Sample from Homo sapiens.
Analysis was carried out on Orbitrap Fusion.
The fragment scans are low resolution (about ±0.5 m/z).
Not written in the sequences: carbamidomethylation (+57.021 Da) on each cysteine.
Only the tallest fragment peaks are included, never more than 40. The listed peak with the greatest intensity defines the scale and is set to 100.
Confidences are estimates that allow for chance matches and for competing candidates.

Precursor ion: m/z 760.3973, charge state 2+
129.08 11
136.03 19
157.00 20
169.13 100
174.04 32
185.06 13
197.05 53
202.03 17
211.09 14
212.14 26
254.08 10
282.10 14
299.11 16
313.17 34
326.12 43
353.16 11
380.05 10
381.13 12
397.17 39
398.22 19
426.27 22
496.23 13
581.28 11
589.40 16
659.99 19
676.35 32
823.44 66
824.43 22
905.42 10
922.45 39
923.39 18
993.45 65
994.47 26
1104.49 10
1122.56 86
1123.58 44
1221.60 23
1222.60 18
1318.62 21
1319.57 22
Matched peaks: y10 (1122.56); y7 (823.44); y9 (993.45); y10+i (1123.58); y8 (922.45); y3 (313.17); y6 (676.35); a2 (174.04); y2 (212.14); y9+i (994.47); y11 (1221.60); y4 (426.27); y7+i (824.43); y12+i (1319.57); y12 (1318.62); imm Y (136.03); y12^2 (659.99); b4 (398.22); y11+i (1222.60); y8+i (923.39); b2 (202.03); b3 (299.11); y5 (589.40); b3-17 (282.10); b2-17 (185.06); b4-17 (381.13); b6-17 (581.28); y10-18 (1104.49); y8-17 (905.42); b4-18 (380.05)
Peptide candidates:
1. NSPVEAVFSYLTGK(+8) (secure)
PTMs: a heavy SILAC label on K14
Theoretical neutral mass: 1518.7810 Da
Precursor error: -0.6 ppm
Protein's organism: Homo sapiens
Precursor neutral mass: 1518.780 Da
Order not shown by the fragments: N1-S2, G13-K14